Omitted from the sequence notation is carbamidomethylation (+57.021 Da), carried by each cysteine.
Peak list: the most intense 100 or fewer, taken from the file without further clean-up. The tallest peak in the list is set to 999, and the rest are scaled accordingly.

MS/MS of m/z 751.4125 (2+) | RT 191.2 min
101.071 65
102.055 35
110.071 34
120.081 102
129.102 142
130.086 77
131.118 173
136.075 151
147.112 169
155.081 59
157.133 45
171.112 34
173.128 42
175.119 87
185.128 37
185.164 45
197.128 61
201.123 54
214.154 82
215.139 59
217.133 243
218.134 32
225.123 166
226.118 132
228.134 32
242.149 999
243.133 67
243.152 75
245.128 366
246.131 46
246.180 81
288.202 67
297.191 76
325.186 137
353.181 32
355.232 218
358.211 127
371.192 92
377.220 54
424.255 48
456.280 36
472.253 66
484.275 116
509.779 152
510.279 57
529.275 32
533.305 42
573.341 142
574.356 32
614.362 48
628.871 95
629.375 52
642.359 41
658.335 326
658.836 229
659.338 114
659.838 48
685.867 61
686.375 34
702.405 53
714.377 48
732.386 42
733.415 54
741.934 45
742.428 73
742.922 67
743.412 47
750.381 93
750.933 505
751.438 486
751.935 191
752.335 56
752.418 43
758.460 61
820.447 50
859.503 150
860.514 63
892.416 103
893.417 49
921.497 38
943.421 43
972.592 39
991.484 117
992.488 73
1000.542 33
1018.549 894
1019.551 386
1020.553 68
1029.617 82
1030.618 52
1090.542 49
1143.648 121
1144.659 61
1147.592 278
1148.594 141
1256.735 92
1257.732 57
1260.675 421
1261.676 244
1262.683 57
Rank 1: IQIEPTSSLTSGLR
Estimated probability: 99%
Next best: none in contention
Modified residues: none; Formula: C64H112N18O23; Bonds covered: 9 of 13; Protein match: Mucin-16 (MUC16, Q8WXI7); Location: 8406-8419; Organism: Homo sapiens; Order not fixed by the main ion series: I1-Q2, S8-L9, T10-G12
Labelled peaks: 175.119 -> y1, 288.202 -> y2, 533.305 -> y5, 733.415 -> y7, 820.447 -> y8, 921.497 -> y9, 1018.549 -> y10, 509.779 -> y10 2+, 1147.592 -> y11, 1260.675 -> y12, 242.149 -> b2, 355.232 -> b3, 484.275 -> b4, 358.211 -> y7-H2O 2+, 1000.542 -> y10-H2O, 685.867 -> y13-H2O 2+, 225.123 -> b2-NH3, 214.154 -> a2, 456.280 -> a4, 171.112 -> int. GL, 173.128 -> int. SL-CO, 197.128 -> int. LT-H2O, 201.123 -> int. SL, 215.139 -> int. LT, 243.133 -> int. IE, 353.181 -> int. QIE-H2O, 371.192 -> int. QIE, 101.071 -> imm(Q), 102.055 -> imm(E), 243.152 -> b2 13C, 510.279 -> y10 2+ 13C, 686.375 -> y13-H2O 2+ 13C, 1019.551 -> y10 13C, 1020.553 -> y10 13C2, 1148.594 -> y11 13C, 1261.676 -> y12 13C, 1262.683 -> y12 13C2

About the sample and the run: The biological source of the sample is Homo sapiens. The sample: material: primary fallopian tube epithelial cells. Proteins were subjected to digestion with trypsin. The technique used to fragment the peptides was HCD.